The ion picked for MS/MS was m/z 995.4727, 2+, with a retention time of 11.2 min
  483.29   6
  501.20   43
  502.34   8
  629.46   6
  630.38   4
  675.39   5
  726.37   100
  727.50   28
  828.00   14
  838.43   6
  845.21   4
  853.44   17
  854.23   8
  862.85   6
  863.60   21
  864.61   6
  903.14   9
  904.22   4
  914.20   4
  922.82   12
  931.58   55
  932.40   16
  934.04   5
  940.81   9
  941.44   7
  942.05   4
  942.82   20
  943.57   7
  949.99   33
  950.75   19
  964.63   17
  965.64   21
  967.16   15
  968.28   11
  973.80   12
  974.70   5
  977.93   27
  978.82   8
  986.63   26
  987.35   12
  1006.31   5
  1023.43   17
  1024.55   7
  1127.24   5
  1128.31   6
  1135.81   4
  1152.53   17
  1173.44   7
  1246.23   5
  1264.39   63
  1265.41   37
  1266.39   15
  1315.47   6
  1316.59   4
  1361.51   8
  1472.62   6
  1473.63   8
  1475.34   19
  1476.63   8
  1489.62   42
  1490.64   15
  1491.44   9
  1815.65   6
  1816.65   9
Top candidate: KGVTEC(cam)YEC(cam)HPKPTQR
Probability correct: 0.99
PTMs: carbamidomethylation on C6 and carbamidomethylation on C9; Elemental formula: C83H132N26O27S2; Matched intensity: 60%; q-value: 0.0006; Source protein: SUMO-activating enzyme subunit 2 (UBA2, Q9UBT2); Residues: 153-168; Species: Homo sapiens; Measured neutral mass: 1988.931 Da; Order not fixed by the main ion series: T4-C6, P13-Q15
Peak annotations:
ion	m/z
y4-H2O	483.29
y4	501.20
y4 isotope	502.34
y5	629.46
b6	675.39
y6	726.37
y6 isotope	727.50
b7	838.43
y13++	853.44
y7	863.60
y7 isotope	864.61
y14++	903.14
y15++	931.58
prec-H2O++	986.63
prec-NH3++	987.35
y8	1023.43
y8 isotope	1024.55
b9	1127.24
y9	1152.53
b10	1264.39
b10 isotope	1265.41
y10	1315.47
y10 isotope	1316.59
b11	1361.51
b12-NH3	1472.62
b12	1489.62
b12 isotope	1490.64
b15	1815.65

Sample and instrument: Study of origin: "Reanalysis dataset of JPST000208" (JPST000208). Species: Homo sapiens. Recorded for this sample: material: cultured cells; health: colorectal cancer; mixed cell lines: SW480 (non-metastatic) and SW620 (metastatic). Proteins were cut into peptides with trypsin. MS instrument: LTQ Orbitrap Velos. Fragments were measured at unit resolution, so match them within 0.5 m/z.